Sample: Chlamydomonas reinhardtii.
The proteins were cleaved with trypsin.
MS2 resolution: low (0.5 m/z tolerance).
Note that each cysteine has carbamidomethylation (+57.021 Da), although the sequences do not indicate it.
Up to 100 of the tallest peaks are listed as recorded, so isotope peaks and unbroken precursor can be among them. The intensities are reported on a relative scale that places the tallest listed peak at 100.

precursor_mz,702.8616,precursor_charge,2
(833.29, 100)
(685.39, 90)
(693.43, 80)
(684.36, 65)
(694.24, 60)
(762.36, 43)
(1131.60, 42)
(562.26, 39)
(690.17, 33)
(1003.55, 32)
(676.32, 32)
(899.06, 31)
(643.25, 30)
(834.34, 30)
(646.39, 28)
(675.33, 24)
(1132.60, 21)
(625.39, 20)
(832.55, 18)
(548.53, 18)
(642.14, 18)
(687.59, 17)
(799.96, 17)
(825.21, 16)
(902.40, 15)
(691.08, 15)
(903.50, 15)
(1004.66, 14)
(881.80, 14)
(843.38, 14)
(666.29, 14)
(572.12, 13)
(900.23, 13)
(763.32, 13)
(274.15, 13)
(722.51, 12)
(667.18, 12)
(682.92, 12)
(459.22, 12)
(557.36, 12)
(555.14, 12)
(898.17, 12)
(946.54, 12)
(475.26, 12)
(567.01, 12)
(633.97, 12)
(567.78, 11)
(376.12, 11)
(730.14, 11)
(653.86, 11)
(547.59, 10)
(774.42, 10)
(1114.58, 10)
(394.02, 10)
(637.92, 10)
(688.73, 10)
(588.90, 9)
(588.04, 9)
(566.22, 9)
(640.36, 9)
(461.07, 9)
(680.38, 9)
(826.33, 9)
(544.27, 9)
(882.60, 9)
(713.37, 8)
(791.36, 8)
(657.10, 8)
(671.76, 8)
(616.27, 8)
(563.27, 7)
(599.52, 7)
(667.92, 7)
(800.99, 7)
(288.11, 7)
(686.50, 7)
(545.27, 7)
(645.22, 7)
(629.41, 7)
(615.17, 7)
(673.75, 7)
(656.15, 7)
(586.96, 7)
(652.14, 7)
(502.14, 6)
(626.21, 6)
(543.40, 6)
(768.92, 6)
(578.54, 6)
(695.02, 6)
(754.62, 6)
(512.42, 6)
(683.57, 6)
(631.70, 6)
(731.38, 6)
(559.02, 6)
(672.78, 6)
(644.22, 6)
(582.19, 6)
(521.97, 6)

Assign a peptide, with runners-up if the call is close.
{"LCQGLASLSVNDK": 0.99}

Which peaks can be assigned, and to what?
376.12 (y3), 475.26 (y4), 562.26 (y5), 675.33 (y6), 762.36 (y7), 833.29 (y8), 946.54 (y9), 1003.55 (y10), 1131.60 (y11), 646.39 (y12(2+)), 274.15 (b2), 459.22 (b4), 572.12 (b5), 643.25 (b6), 843.38 (b8), 1114.58 (y11-NH3), 555.14 (b5-NH3), 544.27 (a5 or y5-H2O), 693.43 (parent-H2O(2+)), 563.27 (y5 M+1), 644.22 (b6 M+1), 763.32 (y7 M+1), 834.34 (y8 M+1), 1004.66 (y10 M+1), 1132.60 (y11 M+1)

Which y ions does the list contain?
y3, y4, y5, y6, y7, y8, y9, y10, y11 and y12.

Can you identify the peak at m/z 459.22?
The peak at m/z 459.22 belongs to b4, i.e. the first 4 residues (LCQG), charge 1+.